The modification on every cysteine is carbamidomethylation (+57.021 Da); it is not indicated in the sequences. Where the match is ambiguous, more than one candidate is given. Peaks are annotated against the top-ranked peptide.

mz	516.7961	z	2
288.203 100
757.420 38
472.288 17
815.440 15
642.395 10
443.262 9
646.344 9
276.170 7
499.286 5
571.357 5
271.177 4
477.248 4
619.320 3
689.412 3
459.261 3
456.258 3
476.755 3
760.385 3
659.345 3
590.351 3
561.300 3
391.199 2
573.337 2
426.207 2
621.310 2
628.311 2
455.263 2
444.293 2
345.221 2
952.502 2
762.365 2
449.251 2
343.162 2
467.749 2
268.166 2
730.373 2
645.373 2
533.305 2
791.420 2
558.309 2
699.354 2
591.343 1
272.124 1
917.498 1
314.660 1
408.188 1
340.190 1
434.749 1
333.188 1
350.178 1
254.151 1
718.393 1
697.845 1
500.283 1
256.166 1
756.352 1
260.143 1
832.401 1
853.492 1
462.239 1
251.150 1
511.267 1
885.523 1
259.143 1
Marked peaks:
- 288.203: y2
- 757.420: y7
- 472.288: y4
- 642.395: y6
- 443.262: y8 2+
- 276.170: b2
- 571.357: y5
- 271.177: y2-NH3
- 561.300: b5
- 391.199: b3
- 455.263: y4-NH3
- 268.166: int AVP
- 533.305: a5
- 434.749: y8-NH3 2+
- 462.239: b4
- 885.523: y8
- 259.143: b2-NH3
Ranked matches:
#1 FKDAVPSIR	99%
PTMs: none; Elemental formula: C47H77N13O13; Calculated mass: 1031.5764 Da; Share of listed intensity explained: 66%; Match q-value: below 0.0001; Source protein: Medium-chain fatty acid--CoA ligase (alkK, Q1CYM5); Protein positions: 129-137
Probable second peptide in the scan: MKPEIHPVYPPSR, charge 3, m/z 517.61; its peaks: b2 260.143, y4 456.258, y5 619.320, y6 718.393, y7 815.440, y8 952.502

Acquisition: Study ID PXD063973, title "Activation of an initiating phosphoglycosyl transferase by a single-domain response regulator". Species of origin: Myxococcus xanthus DK 1622. The sample: strain: DK1622 background; material: cells. Proteins were subjected to digestion with trypsin. Fragmentation was carried out by HCD, with Orbitrap Exploris 480 as the instrument.